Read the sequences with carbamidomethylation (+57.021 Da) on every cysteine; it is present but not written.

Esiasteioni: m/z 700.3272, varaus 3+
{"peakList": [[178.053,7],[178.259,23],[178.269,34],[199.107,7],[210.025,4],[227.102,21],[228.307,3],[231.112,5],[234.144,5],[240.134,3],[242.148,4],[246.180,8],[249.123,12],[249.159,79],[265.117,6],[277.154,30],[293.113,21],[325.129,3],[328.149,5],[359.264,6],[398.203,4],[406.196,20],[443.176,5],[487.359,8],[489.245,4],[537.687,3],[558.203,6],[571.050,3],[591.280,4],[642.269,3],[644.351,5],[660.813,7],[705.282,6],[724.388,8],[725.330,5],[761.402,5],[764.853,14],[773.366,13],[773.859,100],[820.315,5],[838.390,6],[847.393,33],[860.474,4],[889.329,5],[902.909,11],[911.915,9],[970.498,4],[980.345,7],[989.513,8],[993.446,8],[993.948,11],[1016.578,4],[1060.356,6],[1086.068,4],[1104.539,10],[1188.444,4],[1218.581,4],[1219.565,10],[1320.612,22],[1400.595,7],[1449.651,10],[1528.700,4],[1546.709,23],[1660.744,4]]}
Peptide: IYEFPETDDEEEN(+0.98)KLVK [95%]
Modifications: deamidation on N13
Chemical formula: C93H139N19O36
Mass error: -1.5 ppm
Explained intensity: 70%
Bond coverage: 13 of 16
Source protein: Septin (SEPTIN7, A0A2I3LIJ2)
Ion assignments: y2+ (246.180), y3+ (359.264), y4+ (487.359), y7+ (860.474), y8+ (989.513), y9+ (1104.539), y10+ (1219.565), y11+ (1320.612), y11++ (660.813), y12+ (1449.651), y12++ (725.330), y13+ (1546.709), y13++ (773.859), y14++ (847.393), y15++ (911.915), y16++ (993.446), b2+ (277.154), b3+ (406.196), y13-H2O+ (1528.700), y13-H2O++ (764.853), y14-H2O++ (838.390), y15-H2O++ (902.909), a2+ (249.159), internal PE-CO (199.107), internal PE (227.102), internal YE-CO (265.117), internal YE (293.113), internal PET (328.149), internal PETD (443.176), internal PETDD (558.203), y16++ isotope (993.948)

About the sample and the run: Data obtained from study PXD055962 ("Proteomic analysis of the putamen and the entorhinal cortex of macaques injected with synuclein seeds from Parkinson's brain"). Conditions of this sample: organism: Papio (baboon). The sample was digested using trypsin. How were the spectra acquired? On Orbitrap Fusion Lumos, using HCD.